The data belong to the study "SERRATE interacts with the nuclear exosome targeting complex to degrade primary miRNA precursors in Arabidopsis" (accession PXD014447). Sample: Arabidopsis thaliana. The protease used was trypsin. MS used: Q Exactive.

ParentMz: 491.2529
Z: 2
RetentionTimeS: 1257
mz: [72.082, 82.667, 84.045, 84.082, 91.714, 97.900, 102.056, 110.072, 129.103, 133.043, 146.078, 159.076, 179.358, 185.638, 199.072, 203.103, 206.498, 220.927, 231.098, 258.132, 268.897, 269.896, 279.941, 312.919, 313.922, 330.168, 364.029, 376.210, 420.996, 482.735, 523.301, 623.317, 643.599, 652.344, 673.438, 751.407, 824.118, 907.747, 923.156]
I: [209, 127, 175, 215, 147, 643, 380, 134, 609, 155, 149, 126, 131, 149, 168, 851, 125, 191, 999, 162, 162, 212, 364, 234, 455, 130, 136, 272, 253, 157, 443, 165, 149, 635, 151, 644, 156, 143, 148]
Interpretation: TEVEYGRK - 90%
Monoisotopic mass: 980.4927 Da
Precursor mass error: -1.5 ppm
Measured neutral mass: 980.491 Da
What each peak is:
523.301 y4
652.344 y5
751.407 y6
376.210 y6++
231.098 b2
330.168 b3
129.103 y1-H2O
203.103 a2
72.082 imm(V)
84.045 imm(E-H2O)
84.082 imm(K-NH3)
102.056 imm(E)